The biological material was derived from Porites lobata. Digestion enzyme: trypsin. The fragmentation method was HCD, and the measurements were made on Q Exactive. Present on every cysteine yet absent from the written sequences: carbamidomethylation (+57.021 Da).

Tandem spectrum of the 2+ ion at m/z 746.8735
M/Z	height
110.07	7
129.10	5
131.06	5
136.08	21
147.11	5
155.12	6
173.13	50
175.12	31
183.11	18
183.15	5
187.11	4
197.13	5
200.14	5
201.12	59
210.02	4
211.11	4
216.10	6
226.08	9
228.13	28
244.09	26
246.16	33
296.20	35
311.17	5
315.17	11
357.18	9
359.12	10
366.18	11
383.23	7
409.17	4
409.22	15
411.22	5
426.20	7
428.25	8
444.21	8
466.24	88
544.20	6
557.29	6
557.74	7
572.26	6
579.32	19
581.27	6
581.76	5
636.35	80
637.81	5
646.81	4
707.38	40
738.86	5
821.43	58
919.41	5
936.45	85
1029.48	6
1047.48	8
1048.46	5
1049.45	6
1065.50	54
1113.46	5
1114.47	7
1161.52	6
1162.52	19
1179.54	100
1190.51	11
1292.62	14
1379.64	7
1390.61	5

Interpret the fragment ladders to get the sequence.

The uncharged mass of the precursor at m/z 746.8735 (2+) is 1491.732 Da.

From a start of water plus a proton (19.018), the y ions read from the C-terminal end:
y1 175.12: +156.10 = R
y2 246.16: +71.04 = A
y3 409.22: +163.06 = Y
y4 466.24: +57.02 = G
y5 579.32: +113.08 = L/I
y6 636.35: +57.03 = G
y7 707.38: +71.03 = A
y8 821.43: +114.05 = N
y9 936.45: +115.02 = D
y10 1065.50: +129.05 = E
y11 1179.54: +114.04 = N
y12 1292.62: +113.08 = L/I
From the end of the y ladder to the whole peptide (MH+): 200.12 = possibly L/I + S, or T + V

b ladder, read from the N-terminal end, beginning with a proton (1.007):
b2 201.12: +200.11 = possibly L/I + S, or T + V
b4 428.25: +227.13 = possibly A + R, or L/I + N, or Q + V
b5 557.29: +129.04 = E

So far the sequence reads (200.11 Da)LNEDNAGLGYAR, with masses in place of the unread parts. Read L as L or I.

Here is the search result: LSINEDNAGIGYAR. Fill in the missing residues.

200.11: LS, 200.116 by calculation
Total: 1491.732 Da calculated, 1491.732 Da from the precursor.

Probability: 99%
Peak labels: imm Y = 136.08 | a2 = 173.13 | y1 = 175.12 | b2-H2O = 183.11 | int(IN-CO) = 200.14 | b2 = 201.12 | int(NE-CO) = 216.10 | int(NE-H2O) = 226.08 | int(IN) = 228.13 | int(NE) = 244.09 | y2 = 246.16 | b3-H2O = 296.20 | int(SIN) = 315.17 | int(INE) = 357.18 | int(NED) = 359.12 | y3 = 409.22 | b4 = 428.25 | int(SINE) = 444.21 | y4 = 466.24 | b5 = 557.29 | y5 = 579.32 | y11-H2O^2+ = 581.27 | y11-NH3^2+ = 581.76 | y6 = 636.35 | y12-H2O^2+ = 637.81 | y12^2+ = 646.81 | y7 = 707.38 | y8 = 821.43 | y9 = 936.45 | y10-H2O = 1047.48 | y10-NH3 = 1048.46 | y10 = 1065.50 | y11-H2O = 1161.52 | y11-NH3 = 1162.52 | y11 = 1179.54 | y12 = 1292.62